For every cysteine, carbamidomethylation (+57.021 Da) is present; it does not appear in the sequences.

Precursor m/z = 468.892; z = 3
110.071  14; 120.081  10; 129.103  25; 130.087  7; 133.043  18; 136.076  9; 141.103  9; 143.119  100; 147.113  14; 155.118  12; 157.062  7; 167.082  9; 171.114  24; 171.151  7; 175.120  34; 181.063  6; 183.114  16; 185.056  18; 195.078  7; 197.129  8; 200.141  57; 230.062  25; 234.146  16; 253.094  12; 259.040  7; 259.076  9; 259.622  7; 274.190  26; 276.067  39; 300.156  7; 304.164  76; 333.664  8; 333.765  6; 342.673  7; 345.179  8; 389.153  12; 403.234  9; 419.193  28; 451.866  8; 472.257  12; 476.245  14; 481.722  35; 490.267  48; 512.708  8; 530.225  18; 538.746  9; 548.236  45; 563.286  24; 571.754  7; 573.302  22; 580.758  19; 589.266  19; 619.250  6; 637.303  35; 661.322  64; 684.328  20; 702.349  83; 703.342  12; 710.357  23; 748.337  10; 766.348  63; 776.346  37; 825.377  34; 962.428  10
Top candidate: NITNHDFSNQSK
Confidence: 99%
Matched intensity: 28%
Bonds covered: 9 of 11
Measured neutral mass: 1403.654 Da
Residues whose order the peaks leave open: N1-I2, N9-Q10
Assigned peaks: 147.113 = y1 +K | 234.146 = y2 +S | 476.245 = y4 +NQ | 563.286 = y5 +S | 710.357 = y6 +F | 825.377 = y7 +D | 962.428 = y8 +H | 481.722 = y8²⁺ | 538.746 = y9²⁺ +N | 589.266 = y10²⁺ +T | 129.103 = y1-H2O | 130.087 = y1-NH3 | 345.179 = y3-NH3 | 530.225 = y9-NH3²⁺ | 580.758 = y10-NH3²⁺ | 637.303 = y11-NH3²⁺ | 200.141 = a2 | 110.071 = imm(H) | 120.081 = imm(F)
Probable co-eluting peptide: CDLEDER, 2+, precursor 468.69. Ions: 175.120 = y1 | 276.067 = b2 | 304.164 = y2 | 389.153 = b3 | 419.193 = y3 | 548.236 = y4 | 661.322 = y5 | 776.346 = y6

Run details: For digestion, trypsin was used. The fragmentation method was HCD, and the measurements were made on Orbitrap Fusion Lumos.